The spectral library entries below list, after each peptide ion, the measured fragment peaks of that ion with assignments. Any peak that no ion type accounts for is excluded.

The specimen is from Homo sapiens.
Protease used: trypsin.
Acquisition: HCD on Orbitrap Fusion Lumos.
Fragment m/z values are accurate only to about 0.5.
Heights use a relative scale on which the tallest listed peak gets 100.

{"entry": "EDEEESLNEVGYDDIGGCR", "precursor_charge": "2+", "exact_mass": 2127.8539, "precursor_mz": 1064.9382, "mzs": [175.11, 227.07, 245.09, 277.99, 318.03, 356.11, 374.11, 392.06, 503.17, 505.20, 506.20, 620.21, 621.29, 632.28, 702.13, 719.21, 735.27, 814.27, 832.27, 898.36, 955.40, 956.35, 1000.44, 1054.39, 1055.39, 1166.51, 1183.46, 1184.36, 1297.51, 1298.50, 1393.58, 1410.61, 1497.65, 1498.67], "intensities": [8, 12, 11, 11, 9, 18, 11, 26, 22, 34, 11, 27, 9, 14, 10, 10, 19, 14, 8, 12, 100, 62, 8, 44, 24, 10, 26, 15, 48, 36, 12, 11, 22, 24], "assignment": ["y1", "b2-H2O", "b2", "y2", "y3-NH3", "b3-H2O", "b3", "y4", "b4", "y5", "y5 M+1", "y6", "y6 M+1", "b5", "b6-NH3", "b6", "y7", "b7-H2O", "b7", "y8", "y9", "y9 M+1", "y18++", "y10", "y10 M+1", "y11-NH3", "y11", "y11 M+1", "y12", "y12 M+1", "y13-NH3", "y13", "y14", "y14 M+1"]}
Chance of being right: 99%